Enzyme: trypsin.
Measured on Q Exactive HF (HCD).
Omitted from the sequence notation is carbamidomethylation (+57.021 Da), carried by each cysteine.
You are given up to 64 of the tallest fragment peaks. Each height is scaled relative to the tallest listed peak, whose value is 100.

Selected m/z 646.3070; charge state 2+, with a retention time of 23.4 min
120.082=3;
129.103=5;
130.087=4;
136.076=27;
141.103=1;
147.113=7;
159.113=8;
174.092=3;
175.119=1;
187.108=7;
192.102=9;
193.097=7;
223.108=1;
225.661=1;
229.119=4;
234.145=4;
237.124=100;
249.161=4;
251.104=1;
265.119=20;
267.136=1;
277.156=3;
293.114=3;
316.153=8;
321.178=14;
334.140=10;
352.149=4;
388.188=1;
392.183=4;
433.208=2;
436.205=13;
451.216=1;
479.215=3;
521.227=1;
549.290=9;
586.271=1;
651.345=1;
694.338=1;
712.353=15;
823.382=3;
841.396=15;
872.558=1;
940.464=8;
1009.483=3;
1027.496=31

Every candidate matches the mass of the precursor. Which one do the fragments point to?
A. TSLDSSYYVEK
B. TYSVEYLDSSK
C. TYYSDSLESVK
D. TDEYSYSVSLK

B

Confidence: firm
Labelled peaks:
- y1-18, 129.103
- y1-17, 130.087
- immonium Y, 136.076
- y1, 147.113
- int(SV-28), 159.113
- int(SV), 187.108
- int(YS-28), 223.108
- int(VE), 229.119
- y2, 234.145
- a2, 237.124
- int(YL-28), 249.161
- int(YS), 251.104
- b2, 265.119
- int(YL), 277.156
- int(EY), 293.114
- int(SVE), 316.153
- y3, 321.178
- b3-18, 334.140
- b3, 352.149
- int(VEY), 392.183
- b4-18, 433.208
- y4, 436.205
- b4, 451.216
- int(YSVE), 479.215
- int(EYLD), 521.227
- y5, 549.290
- y6-18, 694.338
- y6, 712.353
- y7-18, 823.382
- y7, 841.396
- y8, 940.464
- y9-18, 1009.483
- y9, 1027.496